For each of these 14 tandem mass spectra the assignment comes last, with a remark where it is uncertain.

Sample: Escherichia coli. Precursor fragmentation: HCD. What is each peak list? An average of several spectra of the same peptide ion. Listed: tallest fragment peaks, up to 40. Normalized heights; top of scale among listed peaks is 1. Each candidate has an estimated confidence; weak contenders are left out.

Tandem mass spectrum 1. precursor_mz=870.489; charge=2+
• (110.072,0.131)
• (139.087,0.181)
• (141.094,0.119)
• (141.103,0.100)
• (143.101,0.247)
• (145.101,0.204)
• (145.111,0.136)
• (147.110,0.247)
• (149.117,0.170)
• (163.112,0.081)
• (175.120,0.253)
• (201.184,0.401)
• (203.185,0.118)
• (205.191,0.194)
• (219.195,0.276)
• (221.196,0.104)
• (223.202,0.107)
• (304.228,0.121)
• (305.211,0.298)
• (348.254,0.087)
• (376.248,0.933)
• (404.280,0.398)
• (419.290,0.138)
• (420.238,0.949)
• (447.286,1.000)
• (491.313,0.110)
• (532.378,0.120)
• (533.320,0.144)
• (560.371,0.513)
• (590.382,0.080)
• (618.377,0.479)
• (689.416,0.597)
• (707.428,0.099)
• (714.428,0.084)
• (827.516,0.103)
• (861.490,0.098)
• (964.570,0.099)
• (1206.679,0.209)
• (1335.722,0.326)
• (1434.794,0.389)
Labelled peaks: immonium H 110.072 | y1 175.120 | cleaved tag 305.211 | b1 404.280 | b2 533.320 | y6 714.428 | y7 827.516 | parent-H2O++ 861.490 | y8 964.570 | b10-H2O 1335.722 | b11-H2O 1434.794
Matches:
1. [iTRAQ8plex]-VEGGQ[Deamidated]HLNVNVLR - 0.45
2. [iTRAQ8plex]-VEGGQHLN[Deamidated]VNVLR - 0.35
3. [iTRAQ8plex]-VEGGQHLNVN[Deamidated]VLR - 0.15

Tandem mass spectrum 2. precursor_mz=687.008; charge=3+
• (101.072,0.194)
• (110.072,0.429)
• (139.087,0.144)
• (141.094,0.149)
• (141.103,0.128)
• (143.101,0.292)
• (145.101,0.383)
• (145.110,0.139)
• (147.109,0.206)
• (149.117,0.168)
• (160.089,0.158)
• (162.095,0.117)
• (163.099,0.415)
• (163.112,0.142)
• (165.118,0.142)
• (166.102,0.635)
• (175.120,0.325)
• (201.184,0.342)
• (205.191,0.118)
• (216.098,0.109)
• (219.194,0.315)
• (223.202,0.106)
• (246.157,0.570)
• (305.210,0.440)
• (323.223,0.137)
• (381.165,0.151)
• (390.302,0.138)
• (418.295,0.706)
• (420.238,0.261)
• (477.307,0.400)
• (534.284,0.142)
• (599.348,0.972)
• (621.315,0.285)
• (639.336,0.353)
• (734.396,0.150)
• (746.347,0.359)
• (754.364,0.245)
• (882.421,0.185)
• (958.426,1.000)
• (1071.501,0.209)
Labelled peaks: immonium Q 101.072 | immonium H 110.072 | y1 175.120 | cleaved tag 305.210 | b1 420.238 | b2 534.284 | b3 621.315 | y5 639.336 | b4 734.396 | y6 754.364 | y7 882.421
Matches:
1. [iTRAQ8plex]-N[Deamidated]NSLSQEVQN[Deamidated]AQHQR - 0.90
2. [iTRAQ8plex]-NN[Deamidated]SLSQEVQN[Deamidated]AQHQR - 0.05
Theoretical neutral mass: 2058.0033 Da | Bond coverage: 8 of 14 | Order taken from the database: S5-V8, A11-Q14

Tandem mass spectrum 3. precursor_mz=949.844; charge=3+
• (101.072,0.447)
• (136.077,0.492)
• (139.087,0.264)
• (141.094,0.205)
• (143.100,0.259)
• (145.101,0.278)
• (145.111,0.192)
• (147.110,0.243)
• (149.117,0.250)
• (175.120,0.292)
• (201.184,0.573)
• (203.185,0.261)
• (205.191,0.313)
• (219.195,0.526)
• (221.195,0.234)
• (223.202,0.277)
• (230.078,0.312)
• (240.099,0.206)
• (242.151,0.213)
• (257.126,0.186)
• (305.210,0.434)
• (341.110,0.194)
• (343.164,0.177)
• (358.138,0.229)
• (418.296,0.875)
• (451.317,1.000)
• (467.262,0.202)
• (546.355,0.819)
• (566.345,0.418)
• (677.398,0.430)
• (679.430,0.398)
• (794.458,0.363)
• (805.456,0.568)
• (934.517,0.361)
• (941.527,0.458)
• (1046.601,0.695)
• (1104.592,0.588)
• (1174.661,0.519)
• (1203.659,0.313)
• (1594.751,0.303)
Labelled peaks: immonium Q 101.072 | immonium Y 136.077 | NN[Deamidated] internal 230.078 | QL internal 242.151 | QQ internal 257.126 | cleaved tag 305.210 | NN[Deamidated]I internal 343.164 | QNN[Deamidated] internal 358.138 | b1 418.296 | y1 451.317 | b2 546.355 | y2 566.345 | b3 677.398 | y3 679.430 | y4 794.458 | b4 805.456 | y5 941.527 | b6 1046.601 | y6 1104.592 | b7 1174.661 | y7 1203.659
Matches:
1. [iTRAQ8plex]-LQMQQLQQNN[Deamidated]IVYFDLDK[iTRAQ8plex] - 0.50
2. [iTRAQ8plex]-LQMQQLQQN[Deamidated]NIVYFDLDK[iTRAQ8plex] - 0.50

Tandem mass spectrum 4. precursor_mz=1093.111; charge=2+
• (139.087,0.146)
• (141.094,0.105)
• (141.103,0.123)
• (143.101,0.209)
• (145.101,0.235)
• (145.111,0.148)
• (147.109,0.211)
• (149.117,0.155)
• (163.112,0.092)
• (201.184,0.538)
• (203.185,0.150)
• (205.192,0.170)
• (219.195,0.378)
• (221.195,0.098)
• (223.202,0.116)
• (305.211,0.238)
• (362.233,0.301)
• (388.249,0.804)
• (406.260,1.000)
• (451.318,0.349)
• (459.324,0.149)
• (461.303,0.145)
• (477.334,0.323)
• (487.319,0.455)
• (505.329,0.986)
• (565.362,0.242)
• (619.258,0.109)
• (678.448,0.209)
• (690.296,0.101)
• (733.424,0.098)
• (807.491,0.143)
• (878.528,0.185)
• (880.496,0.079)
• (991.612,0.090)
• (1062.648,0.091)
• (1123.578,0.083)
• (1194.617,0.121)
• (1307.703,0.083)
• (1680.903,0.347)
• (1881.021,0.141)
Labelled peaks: cleaved tag 305.211 | b1 406.260 | y1 451.318 | a2 477.334 | b2-H2O 487.319 | b2 505.329 | y2 565.362 | PMFNE internal 619.258 | y3 678.448 | PMFNEA internal 690.296 | b4 733.424 | y4 807.491 | y5 878.528 | b5 880.496 | y6 991.612 | y7 1062.648 | b7 1123.578 | b8 1194.617 | b9 1307.703 | y12 1680.903
Matches:
1. [iTRAQ8plex]-TVPMFNEALAELNK[iTRAQ8plex] - 0.99
Theoretical neutral mass: 2184.2074 Da | Bond coverage: 11 of 13 | Order taken from the database: P3-M4, N6-E7

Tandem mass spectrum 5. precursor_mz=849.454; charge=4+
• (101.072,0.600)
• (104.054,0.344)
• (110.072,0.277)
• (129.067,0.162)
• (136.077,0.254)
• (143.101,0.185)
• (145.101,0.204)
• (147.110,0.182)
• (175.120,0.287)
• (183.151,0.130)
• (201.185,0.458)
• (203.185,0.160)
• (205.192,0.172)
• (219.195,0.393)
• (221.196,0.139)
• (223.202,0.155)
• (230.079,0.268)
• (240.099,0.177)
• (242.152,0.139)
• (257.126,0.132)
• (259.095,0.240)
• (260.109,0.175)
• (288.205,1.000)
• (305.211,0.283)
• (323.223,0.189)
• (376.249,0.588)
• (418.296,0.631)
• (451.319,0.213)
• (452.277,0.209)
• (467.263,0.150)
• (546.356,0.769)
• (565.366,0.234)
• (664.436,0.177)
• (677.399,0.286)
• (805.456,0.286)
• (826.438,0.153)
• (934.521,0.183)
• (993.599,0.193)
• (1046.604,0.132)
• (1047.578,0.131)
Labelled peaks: immonium Q 101.072 | immonium M 104.054 | immonium Y 136.077 | y1 175.120 | y2 288.205 | cleaved tag 305.211 | b1 418.296 | b2 546.356 | b3 677.399 | b4 805.456 | y10++ 826.438 | b6 1046.604
Matches:
1. [iTRAQ8plex]-LQMQQLQQN[Deamidated]NIVYFDLDK[iTRAQ8plex]YDIR - 0.45
2. [iTRAQ8plex]-LQMQQLQQNN[Deamidated]IVYFDLDK[iTRAQ8plex]YDIR - 0.45

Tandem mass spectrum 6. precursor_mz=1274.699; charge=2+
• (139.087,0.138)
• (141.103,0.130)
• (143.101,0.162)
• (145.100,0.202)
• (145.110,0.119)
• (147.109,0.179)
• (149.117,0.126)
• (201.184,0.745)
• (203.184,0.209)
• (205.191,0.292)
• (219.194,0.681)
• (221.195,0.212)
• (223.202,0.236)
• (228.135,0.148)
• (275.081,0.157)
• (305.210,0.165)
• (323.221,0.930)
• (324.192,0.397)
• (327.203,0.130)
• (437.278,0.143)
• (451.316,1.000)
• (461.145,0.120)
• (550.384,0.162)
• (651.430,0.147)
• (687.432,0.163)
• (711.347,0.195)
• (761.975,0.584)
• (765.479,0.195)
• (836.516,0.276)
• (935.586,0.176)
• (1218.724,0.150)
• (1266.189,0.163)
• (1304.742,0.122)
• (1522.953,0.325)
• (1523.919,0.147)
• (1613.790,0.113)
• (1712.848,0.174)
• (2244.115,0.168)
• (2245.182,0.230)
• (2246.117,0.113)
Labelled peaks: cleaved tag 305.210 | VLN internal 327.203 | y1 451.316 | NC[Carbamidomethyl]GE internal 461.145 | y2 550.384 | y3 651.430 | y4 765.479 | y5 836.516 | y6 935.586 | y9 1218.724 | parent-NH3++ 1266.189 | b12 1613.790 | b13 1712.848
Matches:
1. [iTRAQ8plex]-Q[Gln->pyro-Glu]IVLNC[Carbamidomethyl]GEEPSVVANTVK[iTRAQ8plex] - 0.90
Theoretical neutral mass: 2547.3828 Da | Bond coverage: 7 of 17 | Order taken from the database: Q1-E9, P10-V12

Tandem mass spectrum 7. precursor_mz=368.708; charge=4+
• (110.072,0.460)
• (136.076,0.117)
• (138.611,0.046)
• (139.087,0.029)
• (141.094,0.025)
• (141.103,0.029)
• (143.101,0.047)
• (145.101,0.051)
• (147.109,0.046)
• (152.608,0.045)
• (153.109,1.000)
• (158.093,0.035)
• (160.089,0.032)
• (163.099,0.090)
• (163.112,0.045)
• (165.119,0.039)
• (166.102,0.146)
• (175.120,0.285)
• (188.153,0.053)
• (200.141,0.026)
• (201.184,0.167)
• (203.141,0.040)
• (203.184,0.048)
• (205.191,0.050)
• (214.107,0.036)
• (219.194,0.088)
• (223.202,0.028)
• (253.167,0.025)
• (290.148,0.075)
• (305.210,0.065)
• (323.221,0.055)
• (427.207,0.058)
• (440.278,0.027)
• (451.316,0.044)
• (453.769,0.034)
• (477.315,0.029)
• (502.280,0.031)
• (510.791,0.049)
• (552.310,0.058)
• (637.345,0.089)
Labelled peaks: immonium H 110.072 | y1-NH3 158.093 | y1 175.120 | y3++ 214.107 | y2 290.148 | cleaved tag 305.210 | y3 427.207 | y7++ 453.769 | y8-NH3++ 502.280 | y8++ 510.791 | y5 637.345
Matches:
1. [iTRAQ8plex]-M[Oxidation]NIRPLHDR - 0.99
Theoretical neutral mass: 1470.8032 Da | Bond coverage: 6 of 8 | Order taken from the database: I3-R4, P5-L6

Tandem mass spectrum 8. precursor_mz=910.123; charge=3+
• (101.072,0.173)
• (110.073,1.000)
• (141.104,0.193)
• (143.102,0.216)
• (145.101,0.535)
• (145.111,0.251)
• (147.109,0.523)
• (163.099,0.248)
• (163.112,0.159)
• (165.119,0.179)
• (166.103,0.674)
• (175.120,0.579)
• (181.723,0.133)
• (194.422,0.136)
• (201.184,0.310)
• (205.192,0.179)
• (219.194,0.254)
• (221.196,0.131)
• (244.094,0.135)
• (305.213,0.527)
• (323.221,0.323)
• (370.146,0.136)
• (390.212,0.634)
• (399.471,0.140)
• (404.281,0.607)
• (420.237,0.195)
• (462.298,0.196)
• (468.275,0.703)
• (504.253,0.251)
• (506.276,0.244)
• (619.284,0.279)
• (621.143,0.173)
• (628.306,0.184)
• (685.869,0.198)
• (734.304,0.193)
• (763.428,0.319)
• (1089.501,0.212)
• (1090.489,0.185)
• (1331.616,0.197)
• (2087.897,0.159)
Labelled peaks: immonium Q 101.072 | immonium H 110.073 | y1 175.120 | cleaved tag 305.213 | y3 390.212 | y4 504.253 | y5 619.284 | y6 734.304 | b4 763.428 | y9 1089.501 | y9 iso1 1090.489 | y11 1331.616
Matches:
1. [iTRAQ8plex]-TQTQLQQQHLENQIN[Deamidated]N[Deamidated]NSQR - 0.55
2. [iTRAQ8plex]-TQTQLQQQHLENQIN[Deamidated]NN[Deamidated]SQR - 0.30
3. another sequence or form - 0.15

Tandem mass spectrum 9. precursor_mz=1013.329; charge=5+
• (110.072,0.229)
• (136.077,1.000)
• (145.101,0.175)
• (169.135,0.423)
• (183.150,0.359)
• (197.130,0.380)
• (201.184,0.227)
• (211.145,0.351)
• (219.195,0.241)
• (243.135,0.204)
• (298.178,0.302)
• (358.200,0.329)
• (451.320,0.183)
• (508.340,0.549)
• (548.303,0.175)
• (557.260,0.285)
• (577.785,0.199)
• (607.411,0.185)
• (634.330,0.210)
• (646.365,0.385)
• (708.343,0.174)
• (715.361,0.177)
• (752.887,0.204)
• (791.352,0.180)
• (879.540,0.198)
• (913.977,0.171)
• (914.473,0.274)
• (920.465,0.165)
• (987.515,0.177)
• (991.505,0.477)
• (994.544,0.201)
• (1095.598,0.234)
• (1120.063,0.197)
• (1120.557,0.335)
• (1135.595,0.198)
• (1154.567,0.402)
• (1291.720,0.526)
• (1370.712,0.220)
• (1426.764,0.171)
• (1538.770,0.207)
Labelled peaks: immonium H 110.072 | immonium Y 136.077 | PV-CO internal 169.135 | PL-CO internal 183.150 | PV internal 197.130 | PL internal 211.145 | LE internal 243.135 | PVT internal 298.178 | y1 451.320 | y2 508.340 | y9++ 548.303 | PVTSGD internal 557.260 | y3 607.411 | y11++ 646.365 | b6 920.465 | b7 991.505 | y8 994.544 | y9 1095.598 | b19++ 1135.595 | b8 1154.567 | y11 1291.720 | b12 1538.770
Matches:
1. [iTRAQ8plex]-QVSGDEAYLEAAPLAELHAPAGM[Oxidation]ILPVTSGDYAIPVTN[Deamidated]GSGAVGK[iTRAQ8plex] - 0.90
Theoretical neutral mass: 5061.6106 Da | Bond coverage: 11 of 44 | Order taken from the database: Q1-E6, L9-A12, P13-A19, P20-I34, P35-V36, N38-A42

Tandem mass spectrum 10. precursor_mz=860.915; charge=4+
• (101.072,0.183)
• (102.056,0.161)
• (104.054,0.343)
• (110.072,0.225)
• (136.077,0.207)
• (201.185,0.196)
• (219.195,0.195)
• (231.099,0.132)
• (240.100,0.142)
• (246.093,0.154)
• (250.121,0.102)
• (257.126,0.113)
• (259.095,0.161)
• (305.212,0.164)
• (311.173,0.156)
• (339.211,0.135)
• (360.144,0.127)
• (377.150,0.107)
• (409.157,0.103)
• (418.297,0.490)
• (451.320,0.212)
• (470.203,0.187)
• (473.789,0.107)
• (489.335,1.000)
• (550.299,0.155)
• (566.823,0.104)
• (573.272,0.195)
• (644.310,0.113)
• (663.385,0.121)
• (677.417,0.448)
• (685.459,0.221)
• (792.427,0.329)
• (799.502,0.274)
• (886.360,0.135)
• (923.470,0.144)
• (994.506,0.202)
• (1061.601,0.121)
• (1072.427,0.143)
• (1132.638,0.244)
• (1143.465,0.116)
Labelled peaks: immonium Q 101.072 | immonium E 102.056 | immonium M 104.054 | immonium H 110.072 | immonium Y 136.077 | TE internal 231.099 | MN internal 246.093 | QQ internal 257.126 | EE internal 259.095 | cleaved tag 305.212 | PVN internal 311.173 | TEE internal 360.144 | NFD internal 377.150 | MNY internal 409.157 | b1 418.297 | y4 470.203 | b2 489.335 | PVNFD internal 573.272 | PVNFDA internal 644.310 | b4 685.459 | b5 799.502 | y8 886.360 | b7 1061.601 | y10 1072.427 | b8 1132.638 | y11 1143.465
Matches:
1. [iTRAQ8plex]-LAPVNFDALFMNYLQQQAGEGTEEHQDA - 0.90
Theoretical neutral mass: 3439.6297 Da | Bond coverage: 10 of 27 | Order taken from the database: P3-V4, F6-D7, L9-Q17, G19-E20, G21-E24, H25-A28

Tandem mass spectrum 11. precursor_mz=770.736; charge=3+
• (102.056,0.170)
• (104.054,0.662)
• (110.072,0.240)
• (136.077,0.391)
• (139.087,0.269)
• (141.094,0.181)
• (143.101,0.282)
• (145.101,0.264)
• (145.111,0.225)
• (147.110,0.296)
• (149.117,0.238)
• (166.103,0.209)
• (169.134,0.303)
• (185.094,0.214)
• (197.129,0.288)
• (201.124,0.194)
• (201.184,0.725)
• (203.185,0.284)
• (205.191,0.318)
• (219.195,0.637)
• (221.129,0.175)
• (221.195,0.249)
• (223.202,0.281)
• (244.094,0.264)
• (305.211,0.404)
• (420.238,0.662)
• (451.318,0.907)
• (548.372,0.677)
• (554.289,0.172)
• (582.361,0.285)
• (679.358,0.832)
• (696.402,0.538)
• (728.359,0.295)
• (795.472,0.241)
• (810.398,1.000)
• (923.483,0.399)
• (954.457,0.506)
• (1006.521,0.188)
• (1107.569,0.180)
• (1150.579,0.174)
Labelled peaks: immonium E 102.056 | immonium M 104.054 | cleaved tag 305.211 | b1 420.238 | y1 451.318 | y2 582.361 | b4 679.358 | y3 696.402 | y4 795.472 | b5 810.398 | b6 923.483 | b7-H2O 1006.521 | b8-H2O 1107.569
Matches:
1. [iTRAQ8plex]-N[Deamidated]STAMLTTFNEVNMK[iTRAQ8plex] - 0.99
Theoretical neutral mass: 2309.1857 Da | Bond coverage: 8 of 14 | Order taken from the database: S2-A4, T7-E11

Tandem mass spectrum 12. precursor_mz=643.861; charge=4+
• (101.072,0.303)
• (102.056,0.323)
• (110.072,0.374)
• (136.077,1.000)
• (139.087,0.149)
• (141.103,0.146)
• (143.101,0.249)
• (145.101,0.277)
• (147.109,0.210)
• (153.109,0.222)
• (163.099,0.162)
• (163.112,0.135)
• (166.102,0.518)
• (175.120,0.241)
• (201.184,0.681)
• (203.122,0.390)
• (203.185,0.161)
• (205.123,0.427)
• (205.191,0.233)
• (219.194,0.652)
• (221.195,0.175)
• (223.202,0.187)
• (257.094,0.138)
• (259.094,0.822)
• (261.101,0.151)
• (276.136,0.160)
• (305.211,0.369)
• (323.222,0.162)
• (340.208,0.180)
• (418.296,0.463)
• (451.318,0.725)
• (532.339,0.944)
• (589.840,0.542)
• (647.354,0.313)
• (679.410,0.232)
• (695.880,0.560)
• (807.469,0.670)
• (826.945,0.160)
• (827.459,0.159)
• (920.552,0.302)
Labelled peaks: immonium Q 101.072 | immonium Y 136.077 | FQ internal 276.136 | cleaved tag 305.211 | b1 418.296 | y1 451.318 | b2 532.339 | y7++ 589.840 | y8++ 647.354 | b3 679.410 | y9++ 695.880 | b4 807.469 | y11++ 826.945 | y11++ iso1 827.459 | b5 920.552
Matches:
1. [iTRAQ8plex]-LNFQIVYPN[Deamidated]DRDDLLK[iTRAQ8plex] - 0.99
Theoretical neutral mass: 2571.4158 Da | Bond coverage: 9 of 15 | Order taken from the database: V6-Y7, D10-L15

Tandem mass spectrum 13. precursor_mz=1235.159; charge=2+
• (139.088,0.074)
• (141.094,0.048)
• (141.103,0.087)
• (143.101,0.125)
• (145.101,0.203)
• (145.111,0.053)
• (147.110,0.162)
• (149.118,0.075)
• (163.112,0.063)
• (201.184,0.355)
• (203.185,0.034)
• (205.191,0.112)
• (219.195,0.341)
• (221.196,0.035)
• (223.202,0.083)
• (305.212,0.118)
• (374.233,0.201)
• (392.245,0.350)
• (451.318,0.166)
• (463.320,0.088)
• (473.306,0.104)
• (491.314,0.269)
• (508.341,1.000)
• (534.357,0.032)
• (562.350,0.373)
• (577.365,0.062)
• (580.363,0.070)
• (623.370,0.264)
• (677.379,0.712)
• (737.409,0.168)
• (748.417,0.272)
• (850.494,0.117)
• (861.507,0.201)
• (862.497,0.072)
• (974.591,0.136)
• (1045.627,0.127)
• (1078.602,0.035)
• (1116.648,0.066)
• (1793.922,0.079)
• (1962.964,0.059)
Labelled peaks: cleaved tag 305.212 | b1 392.245 | y1 451.318 | a2 463.320 | b2-H2O 473.306 | b2 491.314 | y2 508.341 | a3 534.357 | b3 562.350 | y3 623.370 | b4 677.379 | y4 737.409 | b5 748.417 | y5 850.494 | b6 861.507 | b6 iso1 862.497 | b7 974.591 | b8 1045.627 | y7 1078.602 | b9 1116.648
Matches:
1. [iTRAQ8plex]-SVAN[Deamidated]AIIAAC[Carbamidomethyl]DEVLNN[Deamidated]GK[iTRAQ8plex] - 0.99
Theoretical neutral mass: 2468.3042 Da | Bond coverage: 15 of 17 | Order taken from the database: C10-D11, E12-V13

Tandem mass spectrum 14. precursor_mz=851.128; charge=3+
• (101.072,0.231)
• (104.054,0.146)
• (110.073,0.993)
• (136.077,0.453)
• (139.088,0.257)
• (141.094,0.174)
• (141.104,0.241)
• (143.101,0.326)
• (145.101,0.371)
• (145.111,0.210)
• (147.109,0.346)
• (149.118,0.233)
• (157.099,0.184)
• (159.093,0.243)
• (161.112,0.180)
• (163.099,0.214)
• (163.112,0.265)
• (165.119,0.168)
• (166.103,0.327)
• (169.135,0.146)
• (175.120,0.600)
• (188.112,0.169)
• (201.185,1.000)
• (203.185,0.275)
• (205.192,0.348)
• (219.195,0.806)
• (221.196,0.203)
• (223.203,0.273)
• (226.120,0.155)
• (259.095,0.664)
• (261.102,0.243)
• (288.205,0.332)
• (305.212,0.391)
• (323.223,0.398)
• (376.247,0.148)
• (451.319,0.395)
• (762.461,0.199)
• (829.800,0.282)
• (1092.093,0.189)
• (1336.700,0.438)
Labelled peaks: immonium Q 101.072 | immonium M 104.054 | y1 175.120 | cleaved tag 305.212 | y6 762.461 | parent-CH4SO+++ 829.800 | y11 1336.700
Matches:
1. [iTRAQ8plex]-M[Oxidation]ETTK[iTRAQ8plex]PSFQDVLEFVR - 0.60
2. another sequence or form - 0.40